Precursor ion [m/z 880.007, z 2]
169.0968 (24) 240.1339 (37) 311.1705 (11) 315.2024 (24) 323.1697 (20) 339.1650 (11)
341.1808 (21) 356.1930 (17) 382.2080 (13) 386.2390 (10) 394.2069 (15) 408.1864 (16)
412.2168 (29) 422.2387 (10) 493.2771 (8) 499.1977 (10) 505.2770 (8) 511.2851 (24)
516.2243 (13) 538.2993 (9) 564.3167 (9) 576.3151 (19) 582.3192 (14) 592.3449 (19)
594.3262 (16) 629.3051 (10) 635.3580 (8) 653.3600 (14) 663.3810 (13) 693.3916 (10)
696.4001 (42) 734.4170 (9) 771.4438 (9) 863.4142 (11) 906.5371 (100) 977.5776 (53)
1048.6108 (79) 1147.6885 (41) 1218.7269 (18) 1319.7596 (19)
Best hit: SIPAATAVAAPIPAAAAPAK, probable
Calculated mass: 1758.0040 Da; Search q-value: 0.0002; Protein: Dihydrolipoamide acetyltransferase component of pyruvate dehydrogenase complex (LOC107764742, A0A1S3XFZ4); Residues: 213-232; Observed mass: 1757.999 Da
Labelled peaks:
- 315.2024: y3
- 386.2390: y4
- 696.4001: y8
- 906.5371: y10
- 977.5776: y11
- 1048.6108: y12
- 1147.6885: y13
- 1218.7269: y14
- 1319.7596: y15
- 511.2851: y6-NH3
- 582.3192: y7-NH3
- 771.4438: y18-NH3++
- 422.2387: b5-H2O
- 594.3262: b7-H2O
- 693.3916: b8-H2O
- 169.0968: internal PA
- 240.1339: internal PAA
- 311.1705: internal PAAA
- 341.1808: internal PAAT
- 382.2080: internal PAAAA
- 412.2168: internal PAATA

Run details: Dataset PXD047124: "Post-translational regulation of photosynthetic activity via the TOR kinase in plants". Organism: Nicotiana benthamiana. Sample conditions: material: leaf. Protease for the digest: trypsin. MS/MS on Q Exactive, fragmentation by HCD.